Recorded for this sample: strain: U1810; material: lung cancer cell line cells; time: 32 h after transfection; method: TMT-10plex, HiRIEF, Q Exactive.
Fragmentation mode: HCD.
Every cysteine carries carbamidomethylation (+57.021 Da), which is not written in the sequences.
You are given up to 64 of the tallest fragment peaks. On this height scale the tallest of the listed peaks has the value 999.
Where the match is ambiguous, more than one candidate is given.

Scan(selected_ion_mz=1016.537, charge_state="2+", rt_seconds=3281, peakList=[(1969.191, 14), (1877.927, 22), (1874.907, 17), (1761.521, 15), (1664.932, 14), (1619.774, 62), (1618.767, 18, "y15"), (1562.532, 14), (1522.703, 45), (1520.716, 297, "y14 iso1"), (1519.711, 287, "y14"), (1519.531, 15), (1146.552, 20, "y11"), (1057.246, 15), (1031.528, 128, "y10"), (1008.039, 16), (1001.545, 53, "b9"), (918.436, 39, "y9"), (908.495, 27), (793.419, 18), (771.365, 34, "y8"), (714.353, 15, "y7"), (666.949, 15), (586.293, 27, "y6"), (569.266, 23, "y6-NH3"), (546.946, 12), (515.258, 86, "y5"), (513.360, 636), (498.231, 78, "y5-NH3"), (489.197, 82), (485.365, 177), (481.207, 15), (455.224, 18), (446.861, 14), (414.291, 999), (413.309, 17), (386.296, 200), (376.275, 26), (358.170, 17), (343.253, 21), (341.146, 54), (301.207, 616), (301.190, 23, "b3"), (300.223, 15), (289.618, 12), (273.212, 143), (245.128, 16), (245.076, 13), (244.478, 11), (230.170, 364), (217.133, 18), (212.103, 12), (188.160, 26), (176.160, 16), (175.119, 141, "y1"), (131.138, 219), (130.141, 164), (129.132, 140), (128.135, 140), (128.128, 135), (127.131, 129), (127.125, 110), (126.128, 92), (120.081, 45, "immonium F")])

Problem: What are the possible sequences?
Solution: TKALVPFEDLFGQAPGGER
How sure: 0.90

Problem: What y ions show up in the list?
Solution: y1, y5, y6, y7, y8, y9, y10, y11, y14 and y15.

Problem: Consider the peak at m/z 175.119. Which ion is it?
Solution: The peak at m/z 175.119 is assigned to y1, which represents the last residue (R), charge 1+.

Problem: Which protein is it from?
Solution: Evolutionarily conserved signaling intermediate in Toll pathway, mitochondrial (ECSIT, Q9BQ95), residues 66 to 84.

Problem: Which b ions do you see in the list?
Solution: b3 and b9.